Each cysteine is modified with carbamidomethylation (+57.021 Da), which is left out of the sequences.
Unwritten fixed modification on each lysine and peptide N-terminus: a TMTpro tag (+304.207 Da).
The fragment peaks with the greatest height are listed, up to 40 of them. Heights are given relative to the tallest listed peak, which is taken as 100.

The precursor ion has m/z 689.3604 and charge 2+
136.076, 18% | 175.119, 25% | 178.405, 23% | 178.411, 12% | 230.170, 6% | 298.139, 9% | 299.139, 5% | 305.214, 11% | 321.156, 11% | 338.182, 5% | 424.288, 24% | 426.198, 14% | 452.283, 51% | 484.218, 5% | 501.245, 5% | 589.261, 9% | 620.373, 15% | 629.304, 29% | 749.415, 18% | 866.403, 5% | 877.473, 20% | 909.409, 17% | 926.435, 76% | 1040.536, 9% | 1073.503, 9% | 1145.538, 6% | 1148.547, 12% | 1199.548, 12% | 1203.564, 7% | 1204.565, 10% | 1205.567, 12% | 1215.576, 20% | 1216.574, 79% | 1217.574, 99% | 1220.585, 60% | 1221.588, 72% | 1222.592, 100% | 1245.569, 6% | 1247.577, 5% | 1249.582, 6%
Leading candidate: FPAEQYYR (very high, 99%)
Elemental formula: C59[13C]7H93N13[15N]2O17
Calculated monoisotopic mass: 1376.7049 Da
Error: +0.9 ppm
Intensity explained: 40%
Cleavages seen: 6 of 7
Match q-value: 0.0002
Source protein: Translin (TSN, Q15631)
Observed mass: 1376.706 Da
Fragment matches: immonium Y 136.076, y1 175.119, internal PAE 298.139, tag ion 305.214, y2-NH3 321.156, y2 338.182, a1 424.288, internal PAEQ 426.198, b1 452.283, y3-NH3 484.218, y3 501.245, internal PAEQY 589.261, b3 620.373, y4 629.304, b4 749.415, b5 877.473, y7-NH3 909.409, y7 926.435, b6 1040.536

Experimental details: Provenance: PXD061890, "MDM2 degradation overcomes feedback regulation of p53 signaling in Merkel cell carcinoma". The sample originates from Homo sapiens. Proteolytic enzyme: trypsin. Which instrument and fragmentation? Orbitrap Fusion Lumos and HCD.